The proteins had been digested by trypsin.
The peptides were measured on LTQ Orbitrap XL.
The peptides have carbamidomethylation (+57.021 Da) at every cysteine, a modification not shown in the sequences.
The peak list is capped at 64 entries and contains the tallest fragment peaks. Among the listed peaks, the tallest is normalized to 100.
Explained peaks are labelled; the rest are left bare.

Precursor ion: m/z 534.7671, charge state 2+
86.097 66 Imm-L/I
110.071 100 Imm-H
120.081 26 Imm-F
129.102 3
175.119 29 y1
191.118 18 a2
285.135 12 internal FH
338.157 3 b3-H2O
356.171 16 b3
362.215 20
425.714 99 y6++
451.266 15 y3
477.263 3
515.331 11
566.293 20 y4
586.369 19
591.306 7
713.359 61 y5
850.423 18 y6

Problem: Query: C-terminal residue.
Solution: Arginine [R].

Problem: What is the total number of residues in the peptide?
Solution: 8 residues in total.

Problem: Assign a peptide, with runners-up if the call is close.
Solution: AFHFDLYR [99%]

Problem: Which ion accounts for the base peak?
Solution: The signal at m/z 110.071 corresponds to Imm-H, namely the immonium ion of histidine.